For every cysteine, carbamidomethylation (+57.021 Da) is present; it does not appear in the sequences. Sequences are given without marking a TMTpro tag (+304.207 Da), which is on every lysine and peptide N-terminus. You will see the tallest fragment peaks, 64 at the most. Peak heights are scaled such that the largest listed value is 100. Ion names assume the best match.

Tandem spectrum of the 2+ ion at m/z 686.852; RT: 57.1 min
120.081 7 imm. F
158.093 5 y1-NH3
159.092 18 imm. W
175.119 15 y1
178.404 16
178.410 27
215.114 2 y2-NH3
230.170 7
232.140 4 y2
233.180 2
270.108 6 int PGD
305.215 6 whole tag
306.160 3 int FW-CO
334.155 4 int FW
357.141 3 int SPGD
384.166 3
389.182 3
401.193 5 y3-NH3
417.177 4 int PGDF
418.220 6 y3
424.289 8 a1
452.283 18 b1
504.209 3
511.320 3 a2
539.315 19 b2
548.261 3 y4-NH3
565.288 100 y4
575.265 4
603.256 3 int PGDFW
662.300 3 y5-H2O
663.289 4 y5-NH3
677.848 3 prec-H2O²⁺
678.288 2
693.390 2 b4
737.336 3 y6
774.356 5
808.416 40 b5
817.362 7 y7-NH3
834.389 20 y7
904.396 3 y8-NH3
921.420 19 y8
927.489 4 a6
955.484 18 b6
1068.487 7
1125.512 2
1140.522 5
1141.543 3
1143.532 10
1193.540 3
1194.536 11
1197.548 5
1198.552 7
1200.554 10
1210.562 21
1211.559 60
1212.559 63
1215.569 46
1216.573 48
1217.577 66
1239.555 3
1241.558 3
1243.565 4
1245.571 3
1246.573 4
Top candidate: FSPGDFWGR (0.99)
Modifications: only the fixed ones
Backbone bonds with an ion: 8 of 8
Protein match: Ribosomal protein S6 kinase beta-1 (RPS6KB1, P23443)
Position in protein: 451-459
Order taken from the database: none

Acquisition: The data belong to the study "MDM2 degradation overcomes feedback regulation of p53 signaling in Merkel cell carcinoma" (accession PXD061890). The sample analysed here came from Homo sapiens. The study tests whether degrading MDM2 (KTX-049, KT-253) activates p53 more potently than inhibiting it (DS-3032) in Merkel cell carcinoma. In this dataset, virus-positive MCC cell lines MKL-1 and WaGa were treated in triplicate with DMSO, KTX-049 or DS-3032 for 1 or 24 h. Their proteomes were profiled by TMT multiplexing, with each run being one fraction of a cell-line plex. Proteins were cut into peptides with trypsin. The measurements used Orbitrap Fusion Lumos as the mass spectrometer and HCD for fragmentation.